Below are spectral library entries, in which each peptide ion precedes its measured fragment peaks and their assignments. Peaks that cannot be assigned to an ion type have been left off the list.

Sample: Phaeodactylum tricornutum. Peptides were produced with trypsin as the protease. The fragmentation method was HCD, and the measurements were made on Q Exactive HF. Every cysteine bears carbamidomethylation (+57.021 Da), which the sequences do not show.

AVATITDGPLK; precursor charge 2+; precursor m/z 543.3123
```
	(129.102,80) (y1-H2O)
	(130.087,27) (y1-NH3)
	(143.118,100) (a2)
	(147.113,51) (y1)
	(171.112,56) (b2)
	(242.149,7) (b3)
	(260.197,7) (y2)
	(357.246,6) (y3)
	(414.271,45) (y4)
	(529.300,13) (y5)
	(630.344,32) (y6)
	(743.423,15) (y7)
	(844.471,17) (y8)
	(915.514,30) (y9)
```
Estimated probability: 0.99

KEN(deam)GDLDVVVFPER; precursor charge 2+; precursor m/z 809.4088
```
	(102.055,16) (imm. E)
	(120.081,82) (imm. F)
	(175.119,100) (y1)
	(240.134,42) (b2-H2O)
	(258.146,11) (b2)
	(373.170,36) (b3)
	(384.186,11) (y3-NH3)
	(401.216,32) (y3)
	(545.217,17) (b5)
	(548.280,13) (y4)
	(586.313,12) (y10-NH3++)
	(609.306,12) (b11++)
	(647.353,12) (y5)
	(746.407,15) (y6)
	(845.487,44) (y7)
	(960.500,14) (y8)
	(1073.588,34) (y9)
	(1245.631,40) (y11)
	(1360.671,42) (y12)
	(1489.692,13) (y13)
```
Estimated probability: 0.99

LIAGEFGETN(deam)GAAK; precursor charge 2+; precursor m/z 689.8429
```
	(102.055,12) (imm. E)
	(120.081,18) (imm. F)
	(129.102,19) (y1-H2O)
	(130.086,9) (y1-NH3)
	(147.113,17) (y1)
	(199.180,100) (a2)
	(200.103,7) (GAA internal)
	(201.123,4) (y2-NH3)
	(218.150,9) (y2)
	(227.175,37) (b2)
	(244.093,10) (N(deam)GA internal)
	(258.109,17) (AGE internal)
	(271.175,7) (y3-H2O)
	(315.129,10) (N(deam)GAA internal)
	(346.208,40) (y4)
	(371.192,3) (IAGE internal)
	(461.236,26) (y5)
	(562.282,21) (y6)
	(748.348,23) (y8)
	(895.419,22) (y9)
	(1081.478,10) (y11)
	(1152.517,23) (y12)
```
Estimated probability: 0.99